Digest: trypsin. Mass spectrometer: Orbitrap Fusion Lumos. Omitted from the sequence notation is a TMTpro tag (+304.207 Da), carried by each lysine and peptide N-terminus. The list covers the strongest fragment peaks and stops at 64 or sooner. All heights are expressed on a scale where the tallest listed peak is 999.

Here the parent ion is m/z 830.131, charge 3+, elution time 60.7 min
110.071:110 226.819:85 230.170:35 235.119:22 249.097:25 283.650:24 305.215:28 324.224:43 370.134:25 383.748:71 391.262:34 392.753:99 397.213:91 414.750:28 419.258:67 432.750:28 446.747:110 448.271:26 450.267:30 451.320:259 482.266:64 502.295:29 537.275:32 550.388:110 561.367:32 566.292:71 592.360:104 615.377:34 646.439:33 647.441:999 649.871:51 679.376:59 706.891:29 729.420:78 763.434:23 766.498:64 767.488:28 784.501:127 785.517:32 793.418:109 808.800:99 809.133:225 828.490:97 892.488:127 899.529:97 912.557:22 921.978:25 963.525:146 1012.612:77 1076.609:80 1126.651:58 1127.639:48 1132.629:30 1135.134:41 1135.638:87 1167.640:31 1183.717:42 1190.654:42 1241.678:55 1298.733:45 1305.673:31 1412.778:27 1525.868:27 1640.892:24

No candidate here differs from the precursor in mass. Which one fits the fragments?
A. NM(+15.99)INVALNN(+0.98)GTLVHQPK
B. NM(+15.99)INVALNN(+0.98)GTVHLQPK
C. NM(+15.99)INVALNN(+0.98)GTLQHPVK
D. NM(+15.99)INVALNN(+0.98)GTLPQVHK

C. Matched b and y ions by option: 19 for A, 18 for B, 24 for C and 19 for D.

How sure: 99%
Identified fragments: 647.441 y3, 451.320 y1, 809.133 precursor-64^3+ 13C, 963.525 b6, 784.501 y4, 892.488 b5, 110.071 H immonium, 550.388 y2, 793.418 b4, 592.360 y8^2+, 808.800 precursor-64^3+, 392.753 y4^2+, 828.490 b5-64, 899.529 b6-64, 1076.609 b7, 729.420 b4-64, 1012.612 b7-64, 566.292 b2, 419.258 b1, 679.376 b3, 1126.651 b8-64, 1241.678 b9-64, 649.871 y9^2+, 1298.733 y9, 324.224 y3^2+, 1190.654 b8, 1183.717 y8, 615.377 b3-64, 391.262 a1, 1305.673 b9, 502.295 b2-64, 706.891 y10^2+, 305.215 whole tag, 1412.778 y10, 1525.868 y11, 448.271 y5-17^2+, 1640.892 b13-64, 763.434 y11^2+, 235.119 int. HP, 912.557 y5